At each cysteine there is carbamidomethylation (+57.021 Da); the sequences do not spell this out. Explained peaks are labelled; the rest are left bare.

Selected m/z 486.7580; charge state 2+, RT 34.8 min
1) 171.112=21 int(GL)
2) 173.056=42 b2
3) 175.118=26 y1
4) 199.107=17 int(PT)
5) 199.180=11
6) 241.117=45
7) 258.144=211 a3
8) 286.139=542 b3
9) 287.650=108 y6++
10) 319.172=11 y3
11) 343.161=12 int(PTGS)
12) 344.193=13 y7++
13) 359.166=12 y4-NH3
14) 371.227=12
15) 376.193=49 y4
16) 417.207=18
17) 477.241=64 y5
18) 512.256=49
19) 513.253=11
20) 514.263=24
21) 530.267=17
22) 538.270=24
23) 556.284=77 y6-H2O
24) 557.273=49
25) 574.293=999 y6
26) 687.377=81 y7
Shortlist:
- DGLIPTGSGR, very strong
Elemental formula: C40H69N13O15
Intensity explained: 90%
Bonds covered: 7 of 9
Neutral mass: 971.501 Da
Stretches of unproven order: D1-G2, S8-G9

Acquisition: Derived from Homo sapiens. Tandem mass spectra were obtained by HCD.